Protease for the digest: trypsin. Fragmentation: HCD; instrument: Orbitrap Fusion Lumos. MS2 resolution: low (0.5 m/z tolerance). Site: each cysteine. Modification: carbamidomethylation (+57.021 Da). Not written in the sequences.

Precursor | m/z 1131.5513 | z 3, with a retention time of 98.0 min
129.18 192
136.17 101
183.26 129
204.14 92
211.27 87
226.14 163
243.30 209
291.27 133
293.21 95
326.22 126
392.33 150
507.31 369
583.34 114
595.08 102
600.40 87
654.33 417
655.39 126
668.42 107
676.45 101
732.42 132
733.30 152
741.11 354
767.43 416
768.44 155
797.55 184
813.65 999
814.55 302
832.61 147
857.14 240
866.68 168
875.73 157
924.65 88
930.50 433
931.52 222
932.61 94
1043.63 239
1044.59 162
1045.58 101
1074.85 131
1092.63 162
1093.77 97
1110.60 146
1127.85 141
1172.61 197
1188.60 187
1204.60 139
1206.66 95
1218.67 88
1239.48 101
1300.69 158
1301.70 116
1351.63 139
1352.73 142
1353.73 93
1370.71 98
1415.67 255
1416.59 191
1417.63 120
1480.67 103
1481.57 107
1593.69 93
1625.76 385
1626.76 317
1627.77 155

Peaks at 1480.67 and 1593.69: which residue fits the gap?
Measured gap 113.02 versus residue mass 113.08: a match to leucine or isoleucine (L/I).

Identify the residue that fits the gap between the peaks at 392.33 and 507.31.
The step is 114.98; aspartate (D) has residue mass 115.03 and matches it.

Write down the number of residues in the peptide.
29 residues long.

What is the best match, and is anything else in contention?
1. NKPFLNTQNMYELSSPIDQELYLFDTSGK - confident, 99%

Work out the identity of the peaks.
204.14 -> y2, 291.27 -> y3, 392.33 -> y4, 507.31 -> y5, 654.33 -> y6, 767.43 -> y7, 930.50 -> y8, 1043.63 -> y9, 1172.61 -> y10, 1300.69 -> y11, 1415.67 -> y12, 1625.76 -> y14, 813.65 -> y14^2+, 857.14 -> y15^2+, 243.30 -> b2, 600.40 -> b5, 1188.60 -> b10, 595.08 -> b10^2+, 1351.63 -> b11, 676.45 -> b11^2+, 1480.67 -> b12, 741.11 -> b12^2+, 1593.69 -> b13, 129.18 -> y1-H2O, 226.14 -> b2-NH3, 583.34 -> b5-NH3, 797.55 -> b13^2+ or b7-H2O, 136.17 -> Imm-Y, 655.39 -> y6 iso1, 768.44 -> y7 iso1, 931.52 -> y8 iso1, 1044.59 -> y9 iso1, 1301.70 -> y11 iso1, 1352.73 -> b11 iso1, 1416.59 -> y12 iso1, 1481.57 -> b12 iso1, 1626.76 -> y14 iso1

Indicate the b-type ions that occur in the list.
b2, b5, b10, b11, b12 and b13.